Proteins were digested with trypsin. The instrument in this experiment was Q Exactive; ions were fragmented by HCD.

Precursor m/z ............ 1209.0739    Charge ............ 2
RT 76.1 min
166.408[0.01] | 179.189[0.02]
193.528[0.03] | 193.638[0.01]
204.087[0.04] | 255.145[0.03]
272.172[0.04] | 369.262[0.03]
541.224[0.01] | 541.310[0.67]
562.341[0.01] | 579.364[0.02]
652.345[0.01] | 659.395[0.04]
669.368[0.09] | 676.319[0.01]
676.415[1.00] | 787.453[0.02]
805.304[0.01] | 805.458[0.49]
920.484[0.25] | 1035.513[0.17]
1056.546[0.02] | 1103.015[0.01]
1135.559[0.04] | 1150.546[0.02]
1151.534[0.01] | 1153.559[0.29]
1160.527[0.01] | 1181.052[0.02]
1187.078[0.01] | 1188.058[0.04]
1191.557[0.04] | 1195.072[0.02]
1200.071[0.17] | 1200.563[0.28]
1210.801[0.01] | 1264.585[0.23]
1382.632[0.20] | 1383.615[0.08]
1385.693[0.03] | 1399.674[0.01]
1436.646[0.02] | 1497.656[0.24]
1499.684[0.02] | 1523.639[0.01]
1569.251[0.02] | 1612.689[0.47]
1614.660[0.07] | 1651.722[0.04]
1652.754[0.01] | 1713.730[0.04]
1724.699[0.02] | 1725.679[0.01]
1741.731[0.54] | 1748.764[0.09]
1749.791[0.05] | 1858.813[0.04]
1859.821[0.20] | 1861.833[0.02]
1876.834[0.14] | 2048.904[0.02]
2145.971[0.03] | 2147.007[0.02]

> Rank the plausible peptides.
IVRGDQPGASGDNDDDEPPPLPR
P(correct): 0.99
Other possibilities: none found

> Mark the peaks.
y2-NH3 255.15
y2 272.17
b3 369.26
b5 541.31
y5-NH3 562.34
y5 579.36
b6-NH3 652.35
y6-NH3 659.40
b6 669.37
y6 676.42
y7-H2O 787.45
y7 805.46
y8 920.48
y9 1035.51
b12-H2O 1135.56
y10 1150.55
b12 1153.56
prec-H2O++ 1200.07
prec-NH3++ 1200.56
y11 1264.59
b14 1382.63
b15 1497.66
b16 1612.69
y16 1651.72
a17 1713.73
b17-NH3 1724.70
b17 1741.73
y17 1748.76
y18-H2O 1858.81
y18-NH3 1859.82
y18 1876.83
b21 2145.97

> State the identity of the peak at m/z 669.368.
The annotation at m/z 669.368 is b6, which stands for the first 6 residues (IVRGDQ), charge 1+.

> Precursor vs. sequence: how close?
Calculated m/z 1209.0700 implies an error of +3.2 ppm.

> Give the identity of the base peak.
m/z 676.415 represents y6, namely the last 6 residues (PPPLPR), charge 1+.

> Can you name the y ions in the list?
y2, y5, y6, y7, y8, y9, y10, y11, y16, y17 and y18.